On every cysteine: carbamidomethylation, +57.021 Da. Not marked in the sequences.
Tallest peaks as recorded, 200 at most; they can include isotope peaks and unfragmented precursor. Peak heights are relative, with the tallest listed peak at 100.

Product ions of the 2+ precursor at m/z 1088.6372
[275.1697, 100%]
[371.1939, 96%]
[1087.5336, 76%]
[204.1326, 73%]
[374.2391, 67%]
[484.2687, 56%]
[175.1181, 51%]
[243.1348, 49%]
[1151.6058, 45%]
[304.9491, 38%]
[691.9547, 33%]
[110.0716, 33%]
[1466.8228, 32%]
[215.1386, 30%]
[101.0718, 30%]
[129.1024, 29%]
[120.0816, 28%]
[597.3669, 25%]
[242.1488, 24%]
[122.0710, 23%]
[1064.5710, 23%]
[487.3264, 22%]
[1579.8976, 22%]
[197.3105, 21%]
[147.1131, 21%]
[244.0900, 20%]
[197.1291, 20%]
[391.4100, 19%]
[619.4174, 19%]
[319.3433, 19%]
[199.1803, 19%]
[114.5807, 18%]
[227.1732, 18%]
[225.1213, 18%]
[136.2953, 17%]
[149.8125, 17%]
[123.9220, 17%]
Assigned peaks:
101.0718,Imm-Q
129.1024,y1-H2O+
147.1131,y1+
199.1803,internal LL-CO
204.1326,y2+
215.1386,a2+
225.1213,b2-H2O+
227.1732,internal LL
242.1488,internal QL
243.1348,b2+
275.1697,y3+
371.1939,b3+
374.2391,y4+
484.2687,b4+
487.3264,y5+
597.3669,b5+
1064.5710,b9-H2O+
1466.8228,y13+
1579.8976,y14+
Top hit: LEQLLLDEQRPIQLIVAGK, probability 0.99
Mods: none; Chemical formula: C98H170N26O29; Calculated mass: 2175.2627 Da; Mass error: -1.3 ppm; Protein match: Glycogen phosphorylase (glgP, P9WMW1); Position in protein: 534-552; Neutral mass: 2175.260 Da; Order not fixed by the main ion series: L1-E2, D7-L14

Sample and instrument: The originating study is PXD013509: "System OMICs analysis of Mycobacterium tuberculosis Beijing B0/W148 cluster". The sample was taken from Mycobacterium tuberculosis. Conditions of this sample: material: cells; medium: Middlebrook 7H9 with OADC; extract: whole-cell lysate, in-gel trypsin digest. Peptides were produced with trypsin as the protease. The peptides were measured on Q Exactive.